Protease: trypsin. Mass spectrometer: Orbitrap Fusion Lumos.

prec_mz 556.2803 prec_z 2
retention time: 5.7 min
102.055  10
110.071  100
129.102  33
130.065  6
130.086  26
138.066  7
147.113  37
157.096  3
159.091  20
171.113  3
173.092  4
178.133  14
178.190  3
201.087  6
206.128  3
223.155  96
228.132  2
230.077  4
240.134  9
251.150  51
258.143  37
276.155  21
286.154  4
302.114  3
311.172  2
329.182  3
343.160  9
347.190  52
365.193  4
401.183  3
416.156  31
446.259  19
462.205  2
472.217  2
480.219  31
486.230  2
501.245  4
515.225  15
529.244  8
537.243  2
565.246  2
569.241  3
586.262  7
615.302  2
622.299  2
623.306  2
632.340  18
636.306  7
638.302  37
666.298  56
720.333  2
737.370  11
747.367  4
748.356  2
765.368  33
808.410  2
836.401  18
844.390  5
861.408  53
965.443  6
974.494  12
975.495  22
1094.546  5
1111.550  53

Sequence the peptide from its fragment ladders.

The precursor is at m/z 556.2803, its charge is 2+, and its neutral mass is 1110.546 Da.

y ladder as read from the C-terminus, with water plus a proton (19.018) as the base:
y1 147.113: +128.095 = K
y2 276.155: +129.042 = E
y3 347.190: +71.035 = A
y4 446.259: +99.069 = V
y5 632.340: +186.081 = W
y6 747.367: +115.027 = D
y7 861.408: +114.041 = N
y8 974.494: +113.086 = L/I
Interval from the last y ion to the full peptide (MH+): 137.06 = H

We read the b series from the N-terminus, starting from a proton (1.007):
b2 251.150: +250.143 = a gap (could be H + L/I, in either order)
b3 365.193: +114.043 = N
b4 480.219: +115.026 = D
b5 666.298: +186.079 = W
b6 765.368: +99.070 = V
b7 836.401: +71.033 = A
b8 965.443: +129.042 = E
Subtract the last b ion from the whole peptide (MH+, less water): 128.10 = K

The peptide matched here is HINDWVAEK; its mass is calculated as 1110.546 Da. These steps cannot tell L from I.

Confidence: almost certain
Labelled peaks: 147.113 = y(1) +K, 276.155 = y(2) +E, 347.190 = y(3) +A, 446.259 = y(4) +V, 632.340 = y(5) +W, 747.367 = y(6) +D, 861.408 = y(7) +N, 974.494 = y(8) +I, 251.150 = b(2) +HI, 365.193 = b(3) +N, 480.219 = b(4) +D, 666.298 = b(5) +W, 765.368 = b(6) +V, 836.401 = b(7) +A, 965.443 = b(8) +E, 129.102 = y(1)-H2O, 130.086 = y(1)-NH3, 258.143 = y(2)-H2O, 329.182 = y(3)-H2O, 844.390 = y(7)-NH3, 462.205 = b(4)-H2O, 223.155 = a(2), 638.302 = a(5), 737.370 = a(6), 808.410 = a(7), 1111.550 = parent, 171.113 = internal VA, 173.092 = internal AE-CO, 201.087 = internal AE, 228.132 = internal IN, 230.077 = internal ND, 286.154 = internal WV, 302.114 = internal DW, 343.160 = internal IND, 401.183 = internal DWV, 416.156 = internal NDW, 472.217 = internal DWVA, 486.230 = internal WVAE, 515.225 = internal NDWV, 102.055 = Imm-E, 110.071 = Imm-H, 159.091 = Imm-W